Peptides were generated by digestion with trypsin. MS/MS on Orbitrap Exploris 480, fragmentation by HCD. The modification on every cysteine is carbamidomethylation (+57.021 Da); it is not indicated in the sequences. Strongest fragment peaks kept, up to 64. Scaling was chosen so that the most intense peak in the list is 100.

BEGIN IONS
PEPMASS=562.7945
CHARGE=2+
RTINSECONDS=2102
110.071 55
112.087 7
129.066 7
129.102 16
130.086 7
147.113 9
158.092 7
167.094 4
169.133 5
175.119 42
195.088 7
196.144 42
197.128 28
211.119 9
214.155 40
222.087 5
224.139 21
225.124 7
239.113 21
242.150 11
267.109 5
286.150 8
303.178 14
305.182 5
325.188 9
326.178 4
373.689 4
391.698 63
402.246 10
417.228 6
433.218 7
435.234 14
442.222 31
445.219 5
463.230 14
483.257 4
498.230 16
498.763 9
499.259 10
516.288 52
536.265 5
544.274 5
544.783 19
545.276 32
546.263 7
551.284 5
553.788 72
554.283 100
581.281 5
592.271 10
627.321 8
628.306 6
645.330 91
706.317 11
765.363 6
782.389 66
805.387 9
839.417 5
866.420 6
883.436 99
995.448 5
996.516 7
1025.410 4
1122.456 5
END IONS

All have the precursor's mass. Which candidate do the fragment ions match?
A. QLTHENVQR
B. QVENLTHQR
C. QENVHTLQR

Answer: A
Ion types: b and y; matched: 12 for A, 4 for B and 4 for C.

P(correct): 0.99
Peak labels: {"554.283": "parent-NH3++", "883.436": "y7", "645.330": "y5", "553.788": "parent-H2O++", "782.389": "y6", "391.698": "y6++", "110.071": "immonium H", "516.288": "y4", "175.119": "y1", "214.155": "a2", "442.222": "y7++", "224.139": "b2-H2O", "239.113": "internal TH", "463.230": "b4-NH3", "303.178": "y2", "706.317": "b6-NH3", "242.150": "b2", "402.246": "y3", "499.259": "y4-NH3", "592.271": "b5-NH3", "325.188": "b3-H2O", "805.387": "b7-NH3", "211.119": "internal TH-CO", "498.763": "y8++", "286.150": "y2-NH3", "627.321": "y5-H2O", "996.516": "y8", "433.218": "y7-H2O++", "112.087": "immonium R-NH3", "225.124": "b2-NH3", "158.092": "y1-NH3", "628.306": "y5-NH3", "765.363": "y6-NH3", "267.109": "internal HE"}